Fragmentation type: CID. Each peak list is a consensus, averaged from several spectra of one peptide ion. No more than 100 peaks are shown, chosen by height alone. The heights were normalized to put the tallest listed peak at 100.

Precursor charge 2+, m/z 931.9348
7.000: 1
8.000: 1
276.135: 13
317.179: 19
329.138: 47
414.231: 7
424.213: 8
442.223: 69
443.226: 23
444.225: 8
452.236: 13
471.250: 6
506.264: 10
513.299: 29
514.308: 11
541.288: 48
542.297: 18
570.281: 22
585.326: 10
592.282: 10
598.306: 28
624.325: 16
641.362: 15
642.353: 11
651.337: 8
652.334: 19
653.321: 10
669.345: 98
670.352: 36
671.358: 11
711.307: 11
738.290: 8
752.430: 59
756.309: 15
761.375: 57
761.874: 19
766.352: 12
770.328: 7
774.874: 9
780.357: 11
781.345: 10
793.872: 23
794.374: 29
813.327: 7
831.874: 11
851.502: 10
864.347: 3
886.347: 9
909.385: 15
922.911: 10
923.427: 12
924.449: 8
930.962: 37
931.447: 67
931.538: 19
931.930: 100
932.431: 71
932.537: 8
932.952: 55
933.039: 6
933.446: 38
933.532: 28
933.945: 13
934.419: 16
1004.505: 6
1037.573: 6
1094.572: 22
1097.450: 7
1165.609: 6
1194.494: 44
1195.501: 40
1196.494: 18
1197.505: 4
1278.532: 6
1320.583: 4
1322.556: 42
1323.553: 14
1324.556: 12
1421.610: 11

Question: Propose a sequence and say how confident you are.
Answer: AEQLVGAPGMEGMSSAEAK
P(correct): 0.99

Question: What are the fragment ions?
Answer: 931.930 = precursor^2 | 669.345 = b7 | 932.431 = precursor^2 13C | 442.223 = b4 | 541.288 = b5 | 329.138 = b3 | 1194.494 = y12 | 1322.556 = y14 | 1195.501 = y12 13C | 670.352 = b7 13C | 513.299 = a5 | 598.306 = b6 | 443.226 = b4 13C | 652.334 = b7-17 | 1196.494 = y12 13C2 | 542.297 = b5 13C | 909.385 = y9 | 1323.553 = y14 13C | 1324.556 = y14 13C2 | 923.427 = precursor-17^2 | 514.308 = a5 13C | 780.357 = y8 | 711.307 = y15^2 | 671.358 = b7 13C2 | 1421.610 = y15 | 831.874 = y17^2 | 922.911 = precursor-18^2 | 592.282 = y6 | 651.337 = b7-18 | 444.225 = b4 13C2 | 424.213 = b4-18 | 414.231 = a4 | 1097.450 = y11 | 1197.505 = y12 13C3

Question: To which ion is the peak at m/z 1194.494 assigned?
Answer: The ion y12 gives the peak at m/z 1194.494; it corresponds to the last 12 residues (PGMEGMSSAEAK), charge 1+.

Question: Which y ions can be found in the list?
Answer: y6, y8, y9, y11, y12, y14, y15 and y17.

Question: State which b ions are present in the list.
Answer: b3, b4, b5, b6 and b7.